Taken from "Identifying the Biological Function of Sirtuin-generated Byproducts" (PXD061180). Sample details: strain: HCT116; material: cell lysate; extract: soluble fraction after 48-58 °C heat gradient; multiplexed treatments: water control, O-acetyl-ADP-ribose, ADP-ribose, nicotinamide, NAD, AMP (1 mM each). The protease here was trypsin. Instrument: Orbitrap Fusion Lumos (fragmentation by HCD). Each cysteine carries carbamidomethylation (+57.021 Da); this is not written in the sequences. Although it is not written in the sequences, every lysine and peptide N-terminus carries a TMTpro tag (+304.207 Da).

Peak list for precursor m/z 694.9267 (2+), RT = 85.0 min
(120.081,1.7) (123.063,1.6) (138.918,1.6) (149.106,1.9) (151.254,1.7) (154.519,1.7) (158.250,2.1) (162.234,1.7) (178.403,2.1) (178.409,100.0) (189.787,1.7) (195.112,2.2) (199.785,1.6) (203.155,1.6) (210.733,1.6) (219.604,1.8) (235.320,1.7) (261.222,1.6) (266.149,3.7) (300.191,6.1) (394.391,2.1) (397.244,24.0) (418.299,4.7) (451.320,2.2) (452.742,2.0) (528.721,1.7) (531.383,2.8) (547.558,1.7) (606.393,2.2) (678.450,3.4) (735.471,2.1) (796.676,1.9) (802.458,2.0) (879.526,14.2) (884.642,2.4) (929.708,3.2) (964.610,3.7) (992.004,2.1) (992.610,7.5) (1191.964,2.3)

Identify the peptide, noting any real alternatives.
1. LLFGSGLPPAL, 99%

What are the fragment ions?
m/z 397.244: y4
m/z 879.526: b6
m/z 992.610: b7
m/z 300.191: y3
m/z 418.299: b1
m/z 266.149: int(PPA)
m/z 964.610: a7
m/z 678.450: b3
m/z 531.383: b2
m/z 735.471: b4
m/z 120.081: immonium F